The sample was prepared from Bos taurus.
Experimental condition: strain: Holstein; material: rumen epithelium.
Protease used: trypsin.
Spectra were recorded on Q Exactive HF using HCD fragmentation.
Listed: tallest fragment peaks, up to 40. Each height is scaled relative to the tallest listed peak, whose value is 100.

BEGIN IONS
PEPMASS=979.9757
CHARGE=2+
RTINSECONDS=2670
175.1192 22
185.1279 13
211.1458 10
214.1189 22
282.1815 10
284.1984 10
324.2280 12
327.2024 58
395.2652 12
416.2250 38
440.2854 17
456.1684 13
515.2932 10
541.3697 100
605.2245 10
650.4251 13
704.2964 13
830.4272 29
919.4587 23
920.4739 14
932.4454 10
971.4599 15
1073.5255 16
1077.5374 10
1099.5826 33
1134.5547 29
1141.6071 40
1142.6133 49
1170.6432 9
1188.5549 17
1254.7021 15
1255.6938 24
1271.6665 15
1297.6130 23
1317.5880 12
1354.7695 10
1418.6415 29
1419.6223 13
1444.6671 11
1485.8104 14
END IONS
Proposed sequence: LAVAC[Carbamidomethyl]FYGGTPYGGQIER
ID confidence: very likely, 90%
Alternative assignments: none in contention
Elemental formula: C88H131N23O26S
Precursor mass error: +0.6 ppm
Backbone bonds with an ion: 8 of 17
Protein match: Nucleolar RNA helicase 2 (DDX21, A4FV23)
Protein positions: 288-305
Organism: Bos taurus
Order not shown by the fragments: L1-A2, A4-C5, G9-T10, P11-E17
Fragment assignments:
mz,ion
175.1192,y1
185.1279,b2
284.1984,b3
919.4587,y8
971.4599,p-NH3(2+)
1077.5374,y10
1134.5547,y11
1297.6130,y12
1444.6671,y13
Another precursor seems to contribute: VSLEITEDGGDSIEVPGSR (2+, m/z 980.49): y4 416.2250, y5 515.2932, y11 1073.5255, y12 1188.5549, y13 1317.5880, y14 1418.6415